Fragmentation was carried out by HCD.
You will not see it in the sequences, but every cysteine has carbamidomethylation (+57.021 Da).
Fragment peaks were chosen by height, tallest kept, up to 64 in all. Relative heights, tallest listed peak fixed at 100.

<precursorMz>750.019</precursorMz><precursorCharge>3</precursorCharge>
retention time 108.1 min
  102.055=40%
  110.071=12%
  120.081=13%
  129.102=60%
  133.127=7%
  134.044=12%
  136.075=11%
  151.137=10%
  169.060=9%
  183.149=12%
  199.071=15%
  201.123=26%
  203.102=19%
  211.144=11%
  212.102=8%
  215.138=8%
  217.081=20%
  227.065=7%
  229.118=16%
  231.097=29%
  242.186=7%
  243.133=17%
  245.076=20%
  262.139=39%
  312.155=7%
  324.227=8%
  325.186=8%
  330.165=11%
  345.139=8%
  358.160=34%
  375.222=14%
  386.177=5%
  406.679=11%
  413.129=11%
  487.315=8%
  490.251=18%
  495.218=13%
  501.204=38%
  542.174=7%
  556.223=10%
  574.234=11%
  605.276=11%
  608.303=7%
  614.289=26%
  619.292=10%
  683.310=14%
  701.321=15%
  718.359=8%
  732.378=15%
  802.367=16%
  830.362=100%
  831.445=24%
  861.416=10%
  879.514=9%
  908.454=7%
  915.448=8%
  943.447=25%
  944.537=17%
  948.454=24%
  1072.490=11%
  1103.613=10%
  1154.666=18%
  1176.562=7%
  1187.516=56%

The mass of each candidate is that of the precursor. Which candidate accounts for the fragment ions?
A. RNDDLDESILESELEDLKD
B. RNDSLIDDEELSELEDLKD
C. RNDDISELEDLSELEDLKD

C, namely RNDDISELEDLSELEDLKD. Match counts for b and y ions: 11 for A, 10 for B and 17 for C.

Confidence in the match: 0.99
Assignments: 102.06 = imm. E, 134.04 = y1, 199.07 = SE-18 internal, 201.12 = IS internal, 215.14 = EL-28 internal, 217.08 = SE internal, 227.07 = ED-18 internal, 229.12 = DI internal, 242.19 = LK internal, 243.13 = EL internal, 245.08 = ED internal, 262.14 = y2, 312.16 = ISE-18 internal, 330.17 = ISE internal, 358.16 = LED internal, 375.22 = y3, 386.18 = b3, 406.68 = b7-18^2, 490.25 = y4, 501.20 = b4, 614.29 = b5, 619.29 = y5, 683.31 = b6-18, 701.32 = b6, 732.38 = y6, 802.37 = a7, 830.36 = b7, 861.42 = y7, 915.45 = a8, 943.45 = b8, 948.45 = y8, 1072.49 = b9, 1176.56 = y10, 1187.52 = b10